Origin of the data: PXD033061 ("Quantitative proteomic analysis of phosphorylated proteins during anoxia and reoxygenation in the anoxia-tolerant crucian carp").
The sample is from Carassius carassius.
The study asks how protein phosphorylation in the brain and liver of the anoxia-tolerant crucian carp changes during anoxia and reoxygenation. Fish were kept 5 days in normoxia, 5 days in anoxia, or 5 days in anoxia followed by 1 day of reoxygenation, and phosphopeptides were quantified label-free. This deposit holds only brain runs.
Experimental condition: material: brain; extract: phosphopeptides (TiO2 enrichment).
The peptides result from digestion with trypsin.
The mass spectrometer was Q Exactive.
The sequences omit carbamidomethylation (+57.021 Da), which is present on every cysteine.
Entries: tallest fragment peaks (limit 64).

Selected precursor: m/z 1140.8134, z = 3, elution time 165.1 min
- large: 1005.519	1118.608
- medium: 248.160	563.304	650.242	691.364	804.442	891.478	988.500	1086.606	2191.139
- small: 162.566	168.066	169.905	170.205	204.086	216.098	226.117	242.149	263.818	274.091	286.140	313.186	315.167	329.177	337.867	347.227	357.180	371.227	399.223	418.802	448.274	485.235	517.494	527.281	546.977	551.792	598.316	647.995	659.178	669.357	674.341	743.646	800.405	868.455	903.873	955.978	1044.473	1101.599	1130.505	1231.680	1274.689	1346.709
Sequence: IGDLQAAMEDEMET[Phospho]DDDDDLINSLQDTVTK, high, 99%
PTMs: phosphorylation on T14 | Molecular formula: C135H219N34O63PS2 | Theoretical neutral mass: 3419.4157 Da | Mass error: +0.8 ppm | Share of listed intensity explained: 72% | Cleavages seen: 18 of 29 | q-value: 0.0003
Marked peaks:
248.160: y2
347.227: y3
448.274: y4
563.304: y5
691.364: y6
804.442: y7
891.478: y8
1005.519: y9
1118.608: y10
1231.680: y11
1346.709: y12
286.140: b3
399.223: b4
527.281: b5
598.316: b6
669.357: b7
800.405: b8
1044.473: b10
674.341: y6-NH3
988.500: y9-NH3
1101.599: y10-NH3
371.227: a4
242.149: int LQ
313.186: int LQA
315.167: int INS